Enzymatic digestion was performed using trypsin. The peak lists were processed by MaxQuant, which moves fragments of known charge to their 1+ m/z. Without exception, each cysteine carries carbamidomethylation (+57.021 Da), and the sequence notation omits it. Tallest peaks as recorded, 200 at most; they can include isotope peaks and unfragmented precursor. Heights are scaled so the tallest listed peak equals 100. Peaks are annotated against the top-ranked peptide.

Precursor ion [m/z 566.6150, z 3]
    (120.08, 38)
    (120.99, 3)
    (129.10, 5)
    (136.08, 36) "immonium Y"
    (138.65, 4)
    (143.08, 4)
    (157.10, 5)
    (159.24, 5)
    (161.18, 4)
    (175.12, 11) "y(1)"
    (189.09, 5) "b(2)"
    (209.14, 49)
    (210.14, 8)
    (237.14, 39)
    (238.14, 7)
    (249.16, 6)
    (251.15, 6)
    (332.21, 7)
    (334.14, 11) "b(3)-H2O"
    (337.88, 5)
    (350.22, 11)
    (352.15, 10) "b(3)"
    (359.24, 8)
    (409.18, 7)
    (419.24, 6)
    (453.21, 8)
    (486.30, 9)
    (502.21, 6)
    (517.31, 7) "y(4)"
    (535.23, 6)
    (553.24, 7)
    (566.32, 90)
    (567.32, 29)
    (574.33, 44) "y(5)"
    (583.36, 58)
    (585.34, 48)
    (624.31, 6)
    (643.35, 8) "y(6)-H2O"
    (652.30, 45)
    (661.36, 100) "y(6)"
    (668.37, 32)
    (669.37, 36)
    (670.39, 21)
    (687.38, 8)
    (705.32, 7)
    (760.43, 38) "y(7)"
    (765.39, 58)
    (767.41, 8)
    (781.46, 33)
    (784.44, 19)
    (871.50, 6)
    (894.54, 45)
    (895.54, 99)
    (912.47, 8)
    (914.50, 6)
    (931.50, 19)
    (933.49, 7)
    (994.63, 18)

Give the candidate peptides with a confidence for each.
STYLEESQVSGTLQR
Confidence: high, 99%

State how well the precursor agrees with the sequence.
The calculated m/z comes out at 566.6162, for an error of -2.1 ppm.

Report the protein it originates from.
Translin-associated factor X-interacting protein 1-like (LOC113505361, A0A7E5WU74, Trichoplusia ni), residues 102 to 116.

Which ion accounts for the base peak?
What appears at m/z 661.36 is y(6), namely the last 6 residues (SGTLQR), charge 1+.